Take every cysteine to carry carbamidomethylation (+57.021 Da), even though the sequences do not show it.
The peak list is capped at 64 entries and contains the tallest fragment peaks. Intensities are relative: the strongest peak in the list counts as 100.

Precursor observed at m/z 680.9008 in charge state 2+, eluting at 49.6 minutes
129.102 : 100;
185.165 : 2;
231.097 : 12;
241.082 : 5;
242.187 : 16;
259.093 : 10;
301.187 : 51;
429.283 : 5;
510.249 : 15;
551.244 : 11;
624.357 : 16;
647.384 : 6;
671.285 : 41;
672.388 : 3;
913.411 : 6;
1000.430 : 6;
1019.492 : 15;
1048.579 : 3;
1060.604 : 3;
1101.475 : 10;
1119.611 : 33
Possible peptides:
- IKASNTVAFKPGK (prob. 99%)
Calculated mass: 1359.7874 Da
Mass error: -0.3 ppm
Share of listed intensity explained: 64%
Bonds covered: 6 of 12
Protein match: DNA-binding protein HU-alpha (hupA, Q88C70)
Neutral mass: 1359.787 Da
Identified fragments:
129.102 : 100 y1-H2O;
185.165 : 2 unknown;
231.097 : 12 unknown;
241.082 : 5 unknown;
242.187 : 16 b2;
259.093 : 10 unknown;
301.187 : 51 y3;
429.283 : 5 y4;
510.249 : 15 unknown;
551.244 : 11 unknown;
624.357 : 16 y12++;
647.384 : 6 y6;
671.285 : 41 unknown;
672.388 : 3 parent-NH3++;
913.411 : 6 unknown;
1000.430 : 6 unknown;
1019.492 : 15 unknown;
1048.579 : 3 y10;
1060.604 : 3 b10;
1101.475 : 10 unknown;
1119.611 : 33 y11

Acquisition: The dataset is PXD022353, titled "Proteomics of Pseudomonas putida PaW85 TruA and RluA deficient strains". Taxon: Pseudomonas putida KT2440. The sample: strain: PaW85 (KT2440 isogenic); material: whole cells; genotype: truA deletion; medium: M9 glucose + casamino acids; time: mid-log phase. Digestion of the proteins employed trypsin. Instrument used: LTQ Orbitrap XL.